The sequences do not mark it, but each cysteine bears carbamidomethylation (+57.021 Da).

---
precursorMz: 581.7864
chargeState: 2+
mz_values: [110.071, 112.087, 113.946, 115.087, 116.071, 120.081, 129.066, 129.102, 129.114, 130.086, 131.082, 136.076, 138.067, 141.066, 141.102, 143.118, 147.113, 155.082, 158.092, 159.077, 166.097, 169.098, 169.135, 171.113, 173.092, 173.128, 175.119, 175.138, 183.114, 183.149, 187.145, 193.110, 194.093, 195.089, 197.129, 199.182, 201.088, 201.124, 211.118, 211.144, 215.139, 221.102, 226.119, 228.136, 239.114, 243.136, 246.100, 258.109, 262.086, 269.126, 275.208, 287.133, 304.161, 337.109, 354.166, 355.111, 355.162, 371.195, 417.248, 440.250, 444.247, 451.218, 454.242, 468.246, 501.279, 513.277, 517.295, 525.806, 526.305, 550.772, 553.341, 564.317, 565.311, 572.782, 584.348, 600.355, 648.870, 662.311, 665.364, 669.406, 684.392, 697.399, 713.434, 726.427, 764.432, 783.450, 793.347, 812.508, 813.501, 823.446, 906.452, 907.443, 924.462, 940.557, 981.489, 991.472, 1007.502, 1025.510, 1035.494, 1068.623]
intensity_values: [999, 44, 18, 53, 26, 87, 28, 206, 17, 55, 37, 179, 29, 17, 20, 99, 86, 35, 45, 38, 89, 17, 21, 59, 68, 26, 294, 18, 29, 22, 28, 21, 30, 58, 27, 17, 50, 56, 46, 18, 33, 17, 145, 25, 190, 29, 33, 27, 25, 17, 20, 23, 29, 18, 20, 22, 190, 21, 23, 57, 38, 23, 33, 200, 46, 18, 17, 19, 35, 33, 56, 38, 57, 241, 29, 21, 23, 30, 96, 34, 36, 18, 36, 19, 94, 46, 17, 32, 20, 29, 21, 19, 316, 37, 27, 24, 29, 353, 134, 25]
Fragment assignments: 175.119 -> y1; 304.161 -> y2; 417.248 -> y3; 564.317 -> y4; 665.364 -> y5; 764.432 -> y6; 924.462 -> y7; 1025.510 -> y8; 239.114 -> b2; 158.092 -> y1-NH3; 287.133 -> y2-NH3; 906.452 -> y7-H2O; 907.443 -> y7-NH3; 1007.502 -> y8-H2O; 221.102 -> b2-H2O; 211.118 -> a2; 572.782 -> precursor-H2O++; 173.128 -> internal VT-CO; 183.114 -> internal VT-H2O; 201.124 -> internal VT; 215.139 -> internal LE-CO; 243.136 -> internal LE; 262.086 -> internal TC; 110.071 -> imm(H); 112.087 -> imm(R-NH3); 120.081 -> imm(F); 129.114 -> imm(R)
Putative peptide: HTCVTFLER [0.75]; or HTCVTFIER [0.20]
These differ only by I and L, which have the same mass.
Precursor neutral mass: 1161.558 Da

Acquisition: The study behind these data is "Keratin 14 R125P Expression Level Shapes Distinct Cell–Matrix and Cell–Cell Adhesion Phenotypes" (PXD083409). The sample was taken from Homo sapiens. Cells grown 72 h, crosslinked with DTBP, lysed in RIPA, cell bodies washed off, adhesion complexes scraped, acetone-precipitated, in-gel trypsin digested; nanoLC-MS/MS (UltiMate 3000, Q Exactive HF, 60 min gradient), Mascot/Scaffold spectral counting. Recorded for this sample: material: integrin adhesion complexes from keratinocytes; time: 72 h culture; extract: DTBP-crosslinked integrin adhesion complex isolation, in-gel trypsin digestion. The protease used was trypsin. The peptides were measured on Q Exactive HF.